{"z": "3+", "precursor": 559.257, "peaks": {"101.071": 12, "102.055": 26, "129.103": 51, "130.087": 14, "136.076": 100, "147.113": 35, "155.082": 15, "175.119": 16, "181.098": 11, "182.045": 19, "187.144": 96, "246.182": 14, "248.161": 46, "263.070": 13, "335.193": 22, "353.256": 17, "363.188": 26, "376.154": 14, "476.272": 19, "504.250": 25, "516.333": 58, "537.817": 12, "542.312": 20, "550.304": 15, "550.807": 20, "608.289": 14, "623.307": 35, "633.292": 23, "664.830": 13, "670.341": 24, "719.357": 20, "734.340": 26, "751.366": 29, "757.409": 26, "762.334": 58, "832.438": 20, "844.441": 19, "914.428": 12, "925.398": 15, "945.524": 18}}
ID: KM[Oxidation]DLEEYQM[Oxidation]IDTK
Match probability: 99%
PTMs: oxidation on M2 and oxidation on M9
Molecular formula: C70H114N16O27S2
Calculated mass: 1674.7481 Da
Share of listed intensity explained: 54%
Order not shown by the fragments: K1-L4
Annotation:
| m/z | ion |
|---|---|
| 147.113 | y1 |
| 248.161 | y2 |
| 363.188 | y3 |
| 476.272 | y4 |
| 623.307 | y5 |
| 751.366 | y6 |
| 914.428 | y7 |
| 504.250 | b4 |
| 633.292 | b5 |
| 762.334 | b6 |
| 925.398 | b7 |
| 129.103 | y1-H2O |
| 130.087 | y1-NH3 |
| 734.340 | y6-NH3 |
| 263.070 | internal-M[Oxidation]D |
| 376.154 | internal-M[Oxidation]DL |
| 101.071 | imm. Q |
| 102.055 | imm. E |
| 136.076 | imm. Y |

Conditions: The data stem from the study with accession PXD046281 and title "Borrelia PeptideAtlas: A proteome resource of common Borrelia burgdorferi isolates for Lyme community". Sample origin: Borreliella burgdorferi. Experimental condition: run type: fraction series; strain: B31-5A4; extract: total proteome, high pH reversed-phase fractionation; fraction: fraction 8.